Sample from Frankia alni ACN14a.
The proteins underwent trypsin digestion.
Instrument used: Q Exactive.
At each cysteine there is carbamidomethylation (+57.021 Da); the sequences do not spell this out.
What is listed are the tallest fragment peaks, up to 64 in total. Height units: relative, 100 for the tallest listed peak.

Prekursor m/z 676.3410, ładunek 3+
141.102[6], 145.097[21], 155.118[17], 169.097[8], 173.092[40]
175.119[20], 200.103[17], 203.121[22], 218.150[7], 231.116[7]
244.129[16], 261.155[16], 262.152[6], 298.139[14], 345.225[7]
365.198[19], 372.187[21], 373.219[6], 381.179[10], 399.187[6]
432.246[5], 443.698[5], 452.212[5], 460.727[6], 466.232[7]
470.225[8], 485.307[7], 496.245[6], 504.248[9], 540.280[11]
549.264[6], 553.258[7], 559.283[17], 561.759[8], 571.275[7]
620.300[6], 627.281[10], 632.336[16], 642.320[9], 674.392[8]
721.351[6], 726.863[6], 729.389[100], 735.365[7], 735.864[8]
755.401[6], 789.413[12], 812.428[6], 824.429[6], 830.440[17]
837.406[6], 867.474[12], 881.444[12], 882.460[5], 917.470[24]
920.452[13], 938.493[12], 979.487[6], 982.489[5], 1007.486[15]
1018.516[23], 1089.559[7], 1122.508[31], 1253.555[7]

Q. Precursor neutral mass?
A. The calculation (m/z − 1.00728) × 3 returns 2026.001 Da.

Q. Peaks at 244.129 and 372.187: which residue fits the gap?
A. With a residue mass of 128.059, glutamine (Q) matches the gap of 128.058.

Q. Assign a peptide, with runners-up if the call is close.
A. TAAQPAPAETATSTPSAEAVR 0.99

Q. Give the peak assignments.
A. 141.102 = PA-28 internal | 145.097 = a_2 | 169.097 = PA internal | 173.092 = b_2 | 175.119 = y_1 | 200.103 = AQ internal | 244.129 = b_3 | 298.139 = PAE internal | 345.225 = y_3 | 365.198 = y_7^2 | 372.187 = b_4 | 399.187 = PAET internal | 452.212 = b_5-17 | 466.232 = PAPAE internal | 470.225 = PAETA internal | 540.280 = b_6 | 571.275 = PAETAT internal | 620.300 = b_7-17 | 632.336 = y_6 | 729.389 = y_7 | 735.365 = y_15-18^2 | 735.864 = y_15-17^2 | 812.428 = y_8-18 | 830.440 = y_8 | 837.406 = b_9 | 917.470 = y_9 | 920.452 = b_10-18 | 1018.516 = y_10 | 1089.559 = y_11

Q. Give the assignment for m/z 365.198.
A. The annotation at m/z 365.198 is y_7^2, which stands for the last 7 residues (PSAEAVR), charge 2+.

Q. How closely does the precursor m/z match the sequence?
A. +2.2 ppm, based on a calculated m/z of 676.3395.

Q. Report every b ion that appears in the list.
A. b2, b3, b4, b6 and b9.

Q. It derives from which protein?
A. Tryptophan synthase beta chain (trpB, Q0RFY0), residues 5 to 25.